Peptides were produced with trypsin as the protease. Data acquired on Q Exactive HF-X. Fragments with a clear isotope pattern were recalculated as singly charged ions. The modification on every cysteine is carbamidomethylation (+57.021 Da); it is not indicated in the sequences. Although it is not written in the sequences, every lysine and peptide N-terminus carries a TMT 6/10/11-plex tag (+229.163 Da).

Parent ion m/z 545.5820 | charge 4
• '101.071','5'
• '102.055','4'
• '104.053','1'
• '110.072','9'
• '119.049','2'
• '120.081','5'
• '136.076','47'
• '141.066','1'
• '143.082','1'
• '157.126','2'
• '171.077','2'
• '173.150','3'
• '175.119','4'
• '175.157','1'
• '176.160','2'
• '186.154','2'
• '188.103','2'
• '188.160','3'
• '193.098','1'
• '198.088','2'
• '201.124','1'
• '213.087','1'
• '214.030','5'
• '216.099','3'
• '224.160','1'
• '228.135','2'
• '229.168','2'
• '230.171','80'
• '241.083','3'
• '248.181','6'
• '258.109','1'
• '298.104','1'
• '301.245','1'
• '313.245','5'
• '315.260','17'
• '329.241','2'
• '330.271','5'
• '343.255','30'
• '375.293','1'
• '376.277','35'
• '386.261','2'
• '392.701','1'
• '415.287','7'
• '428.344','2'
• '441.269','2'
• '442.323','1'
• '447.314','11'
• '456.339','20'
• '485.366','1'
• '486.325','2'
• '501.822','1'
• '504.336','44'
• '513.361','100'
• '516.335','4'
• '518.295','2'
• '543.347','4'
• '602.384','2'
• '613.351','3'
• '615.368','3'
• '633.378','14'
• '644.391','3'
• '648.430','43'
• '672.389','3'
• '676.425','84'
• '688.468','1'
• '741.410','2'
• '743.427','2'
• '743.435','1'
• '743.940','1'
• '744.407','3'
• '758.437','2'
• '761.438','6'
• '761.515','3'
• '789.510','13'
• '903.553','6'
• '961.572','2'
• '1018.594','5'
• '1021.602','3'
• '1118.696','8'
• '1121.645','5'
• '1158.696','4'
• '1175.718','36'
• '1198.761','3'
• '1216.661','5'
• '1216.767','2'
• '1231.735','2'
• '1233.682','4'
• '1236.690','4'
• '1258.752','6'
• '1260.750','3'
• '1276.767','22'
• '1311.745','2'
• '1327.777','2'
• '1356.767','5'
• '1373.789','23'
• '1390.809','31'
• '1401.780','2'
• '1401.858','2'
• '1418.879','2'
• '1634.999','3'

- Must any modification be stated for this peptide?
  No, there is none to report.

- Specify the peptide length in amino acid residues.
  The peptide is 14 residues long.

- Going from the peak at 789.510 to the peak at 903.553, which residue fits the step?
  Gap: 114.043 | Match: asparagine (N) | Residue mass: 114.043

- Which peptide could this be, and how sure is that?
  ILGYINTGKQEGAK 0.99

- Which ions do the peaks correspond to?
  101.071 = Q immonium, 102.055 = E immonium, 136.076 = Y immonium, 188.103 = int. NT-28, 198.088 = int. NT-18, 216.099 = int. NT, 224.160 = y2^2, 228.135 = int. IN, 230.171 = intact tag, 258.109 = int. QE, 315.260 = a1, 343.255 = b1, 376.277 = y1, 415.287 = int. GK, 428.344 = a2, 447.314 = y2, 456.339 = b2, 485.366 = a3, 486.325 = y3-18, 504.336 = y3, 513.361 = b3, 516.335 = int. TGK, 543.347 = int. GKQ, 615.368 = y4-18, 633.378 = y4, 644.391 = int. TGKQ, 648.430 = a4, 672.389 = int. GKQE, 676.425 = b4, 743.427 = y5-18, 743.940 = y10-17^2, 744.407 = y5-17, 761.438 = y5, 761.515 = a5, 789.510 = b5, 903.553 = b6, 1118.696 = y6, 1158.696 = y7-17, 1175.718 = y7, 1258.752 = y8-18, 1276.767 = y8, 1373.789 = y9-17, 1390.809 = y9, 1401.858 = b9-17, 1418.879 = b9

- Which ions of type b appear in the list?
  b1, b2, b3, b4, b5, b6 and b9.

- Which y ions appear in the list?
  y1, y2, y3, y4, y5, y6, y7, y8 and y9.